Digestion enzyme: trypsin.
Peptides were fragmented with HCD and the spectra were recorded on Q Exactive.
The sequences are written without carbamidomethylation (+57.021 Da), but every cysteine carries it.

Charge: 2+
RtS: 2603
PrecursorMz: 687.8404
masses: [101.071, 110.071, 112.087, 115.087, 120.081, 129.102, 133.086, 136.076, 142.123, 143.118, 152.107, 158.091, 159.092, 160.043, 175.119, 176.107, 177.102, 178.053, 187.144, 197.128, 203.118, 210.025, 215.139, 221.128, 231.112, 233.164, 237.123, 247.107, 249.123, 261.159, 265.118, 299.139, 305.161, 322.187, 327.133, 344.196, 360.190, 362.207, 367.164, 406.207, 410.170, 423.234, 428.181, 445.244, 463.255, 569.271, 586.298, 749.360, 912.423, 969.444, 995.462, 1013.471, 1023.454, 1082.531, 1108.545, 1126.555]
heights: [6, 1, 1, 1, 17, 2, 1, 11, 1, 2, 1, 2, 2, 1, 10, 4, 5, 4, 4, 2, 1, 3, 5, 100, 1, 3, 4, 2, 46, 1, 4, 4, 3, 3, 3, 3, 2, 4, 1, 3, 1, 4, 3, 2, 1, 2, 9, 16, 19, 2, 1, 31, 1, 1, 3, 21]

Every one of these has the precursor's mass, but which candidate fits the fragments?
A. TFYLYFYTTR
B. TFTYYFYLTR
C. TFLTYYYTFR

It is C, TFLTYYYTFR. The b and y ion matches total 3 for A, 3 for B and 11 for C.

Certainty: secure, 99%
Fragment annotation:
112.087 → R-NH3 immonium
120.081 → F immonium
136.076 → Y immonium
158.091 → y(1)-NH3
175.119 → y(1)
187.144 → internal LT-CO
197.128 → internal LT-H2O
215.139 → internal LT
221.128 → a(2)
231.112 → b(2)-H2O
233.164 → internal FL-CO
237.123 → internal TY-CO
247.107 → internal TY-H2O
249.123 → b(2)
261.159 → internal FL
265.118 → internal TY
299.139 → internal YY-CO
305.161 → y(2)-NH3
322.187 → y(2)
327.133 → internal YY
344.196 → b(3)-H2O
362.207 → b(3)
406.207 → y(3)-NH3
410.170 → internal TYY-H2O
423.234 → y(3)
428.181 → internal TYY
445.244 → b(4)-H2O
463.255 → b(4)
569.271 → y(4)-NH3
586.298 → y(4)
749.360 → y(5)
912.423 → y(6)
995.462 → y(7)-H2O
1013.471 → y(7)
1108.545 → y(8)-H2O
1126.555 → y(8)